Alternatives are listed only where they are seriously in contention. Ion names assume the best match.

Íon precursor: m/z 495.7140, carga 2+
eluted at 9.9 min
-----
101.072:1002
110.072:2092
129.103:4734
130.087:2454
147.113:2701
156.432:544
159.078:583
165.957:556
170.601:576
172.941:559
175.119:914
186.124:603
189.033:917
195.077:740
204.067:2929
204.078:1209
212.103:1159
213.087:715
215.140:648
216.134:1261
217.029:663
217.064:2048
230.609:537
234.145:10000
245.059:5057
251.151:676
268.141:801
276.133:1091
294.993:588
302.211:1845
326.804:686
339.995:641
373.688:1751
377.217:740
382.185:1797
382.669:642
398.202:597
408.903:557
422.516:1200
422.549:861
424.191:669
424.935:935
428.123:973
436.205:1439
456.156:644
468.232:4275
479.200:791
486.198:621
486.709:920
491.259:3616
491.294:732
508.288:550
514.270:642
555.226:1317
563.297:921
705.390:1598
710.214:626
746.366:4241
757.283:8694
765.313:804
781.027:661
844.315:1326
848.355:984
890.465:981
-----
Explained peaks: 129.103 (y1-H2O), 130.087 (y1-NH3), 147.113 (y1), 195.077 (int. D(-h2o)P), 212.103 (int. PN), 216.134 (y2-H2O), 217.064 (a2), 234.145 (y2), 245.059 (b2), 268.141 (y5^2), 373.688 (y7^2), 398.202 (int. PNVS), 436.205 (y4), 456.156 (b4), 486.709 (precursor-H2O^2), 555.226 (b5), 746.366 (y7), 757.283 (b7), 844.315 (b8)
Top candidate: M(ox)D(-h2o)PNVSDSK, 90%
Modified residues: oxidation on M1 and dehydration on D2; Precursor error: +1.0 ppm; Intensity explained: 53%; Backbone bonds with an ion: 5 of 8; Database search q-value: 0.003; Order not fixed by the main ion series: M1-D2, P3-N4, S6-D7

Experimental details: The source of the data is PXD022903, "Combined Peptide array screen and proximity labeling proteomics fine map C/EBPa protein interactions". The sample under study is from Homo sapiens. Recorded for this sample: strain: NB4; material: cells; extract: neutravidin pulldown of biotinylated proteins; method: BioID, label-free DDA, Q Exactive HF-X. The protease used was trypsin. Peptide fragmentation: HCD.